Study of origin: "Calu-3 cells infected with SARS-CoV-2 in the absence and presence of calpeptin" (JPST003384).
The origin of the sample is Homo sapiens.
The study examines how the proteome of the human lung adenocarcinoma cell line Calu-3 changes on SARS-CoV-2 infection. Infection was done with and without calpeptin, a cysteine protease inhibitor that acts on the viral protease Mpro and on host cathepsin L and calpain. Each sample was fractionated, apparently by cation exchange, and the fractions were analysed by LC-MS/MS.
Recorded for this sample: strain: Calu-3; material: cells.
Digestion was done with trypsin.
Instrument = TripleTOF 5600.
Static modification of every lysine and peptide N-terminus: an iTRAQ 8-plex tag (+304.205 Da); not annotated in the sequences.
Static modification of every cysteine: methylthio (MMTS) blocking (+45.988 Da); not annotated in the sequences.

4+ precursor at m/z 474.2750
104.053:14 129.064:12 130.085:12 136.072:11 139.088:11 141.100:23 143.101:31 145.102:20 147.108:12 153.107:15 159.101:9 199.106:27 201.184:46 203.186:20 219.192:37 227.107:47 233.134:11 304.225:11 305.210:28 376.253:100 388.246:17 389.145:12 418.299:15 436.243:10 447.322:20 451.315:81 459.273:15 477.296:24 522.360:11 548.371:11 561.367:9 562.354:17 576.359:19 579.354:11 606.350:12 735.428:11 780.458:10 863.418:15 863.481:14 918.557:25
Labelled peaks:
* 104.053 = imm(M)
* 376.253 = b1
* 447.322 = a2
* 451.315 = y1
* 561.367 = y2-H2O
* 562.354 = y2-NH3
* 606.350 = b3
* 918.557 = y5
Top hit: AVMEQIPEIQK
Probability: 0.90
Other contenders: none close
PTMs: only the fixed ones
Molecular formula: C70[13C]14H144N20[15N]2O24S
Precursor error: -7.7 ppm
Backbone bonds with an ion: 4 of 10
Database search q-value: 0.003
Residues whose order the peaks leave open: V2-M3, E4-I6, P7-Q10